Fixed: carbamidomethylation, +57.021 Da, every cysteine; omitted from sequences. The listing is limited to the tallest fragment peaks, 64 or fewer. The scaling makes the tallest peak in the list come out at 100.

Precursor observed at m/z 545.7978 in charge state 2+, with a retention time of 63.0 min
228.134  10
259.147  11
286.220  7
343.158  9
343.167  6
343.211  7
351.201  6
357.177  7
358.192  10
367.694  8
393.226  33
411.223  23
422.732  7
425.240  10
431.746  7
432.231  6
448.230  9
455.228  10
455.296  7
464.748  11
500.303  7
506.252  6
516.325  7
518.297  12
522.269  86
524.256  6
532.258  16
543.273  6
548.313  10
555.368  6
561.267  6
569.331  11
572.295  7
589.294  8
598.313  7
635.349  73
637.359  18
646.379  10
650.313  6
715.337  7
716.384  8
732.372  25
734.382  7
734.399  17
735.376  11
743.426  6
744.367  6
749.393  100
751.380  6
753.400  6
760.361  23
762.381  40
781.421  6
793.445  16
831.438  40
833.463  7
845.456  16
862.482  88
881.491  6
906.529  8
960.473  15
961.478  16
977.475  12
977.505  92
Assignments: y3 +FAR 393.226; y4 +E 522.269; y5 +I 635.349; y6 +N 749.393; y7 +L 862.482; y7^2 431.746; y8 +D 977.505; b5 569.331; y6-NH3 732.372; y7-H2O^2 422.732; y8-NH3 960.473; internal LN 228.134; internal NIE 357.177; y8-NH3+i 961.478
Match: IDLNIEFAR
Assignment confidence: 0.99
Precursor mass error: -0.7 ppm; Precursor neutral mass: 1089.581 Da; Residues the ladder does not order: F7-R9

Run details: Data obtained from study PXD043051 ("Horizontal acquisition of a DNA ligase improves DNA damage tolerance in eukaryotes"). Species sampled: Adineta vaga. The proteins underwent trypsin digestion. The instrument in this experiment was timsTOF Pro.